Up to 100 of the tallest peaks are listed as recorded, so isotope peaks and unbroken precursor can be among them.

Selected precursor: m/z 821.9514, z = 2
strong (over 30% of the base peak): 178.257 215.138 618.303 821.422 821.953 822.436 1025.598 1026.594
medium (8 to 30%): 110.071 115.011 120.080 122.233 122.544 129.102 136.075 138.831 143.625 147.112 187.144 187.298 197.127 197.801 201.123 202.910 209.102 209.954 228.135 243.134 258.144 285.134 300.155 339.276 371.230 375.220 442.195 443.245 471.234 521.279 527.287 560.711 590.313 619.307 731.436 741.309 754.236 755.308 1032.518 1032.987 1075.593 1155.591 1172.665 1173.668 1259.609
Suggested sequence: VYAHFPINVNIVEK 90%
Modifications: none | Elemental formula: C78H119N19O20 | Error: +0.2 ppm | Intensity explained: 43% | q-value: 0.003 | Observed mass: 1641.888 Da
Interpreted peaks: 110.071 [imm(H)] | 120.080 [imm(F)] | 129.102 [y1-18] | 136.075 [imm(Y)] | 147.112 [y1] | 258.144 [y2-18] | 375.220 [y3] | 471.234 [b4] | 521.279 [b9^2] | 618.303 [b5] | 619.307 [b5 iso1] | 821.953 [precursor^2] | 1025.598 [y9] | 1026.594 [y9 iso1] | 1155.591 [b10] | 1172.665 [y10] | 1173.668 [y10 iso1]

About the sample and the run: Sample details: organism: Saccharomyces cerevisiae. Digestion protease: trypsin. MS2 fragmentation method: HCD.